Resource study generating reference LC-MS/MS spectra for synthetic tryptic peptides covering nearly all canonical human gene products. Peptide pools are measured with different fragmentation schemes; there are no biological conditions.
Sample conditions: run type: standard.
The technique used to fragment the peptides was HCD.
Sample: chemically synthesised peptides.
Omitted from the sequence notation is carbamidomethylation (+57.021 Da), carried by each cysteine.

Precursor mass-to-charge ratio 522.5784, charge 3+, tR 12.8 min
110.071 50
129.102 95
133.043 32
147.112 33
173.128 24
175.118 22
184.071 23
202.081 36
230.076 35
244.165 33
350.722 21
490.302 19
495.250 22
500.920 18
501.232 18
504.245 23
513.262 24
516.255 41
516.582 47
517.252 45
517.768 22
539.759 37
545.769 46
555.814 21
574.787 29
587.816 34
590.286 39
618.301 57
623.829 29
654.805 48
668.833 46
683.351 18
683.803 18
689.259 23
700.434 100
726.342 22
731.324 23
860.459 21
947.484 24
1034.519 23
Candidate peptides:
#1 NDTSNSSCPLQSKK 99%
Mods: only the fixed ones | Theoretical neutral mass: 1564.7151 Da | Error: -1.1 ppm | Order not shown by the fragments: P9-L10, Q11-K13
Explained peaks: [(129.102, "y1-H2O+"), (133.043, "imm(C(cam))"), (147.112, "y1+"), (202.081, "a2+"), (230.076, "b2+"), (350.722, "y6++"), (490.302, "y4+"), (516.582, "precursor-H2O+++"), (517.768, "y9++"), (574.787, "y10++"), (618.301, "y11++"), (668.833, "y12++"), (700.434, "y6+"), (726.342, "y13++"), (860.459, "y7+"), (947.484, "y8+"), (1034.519, "y9+")]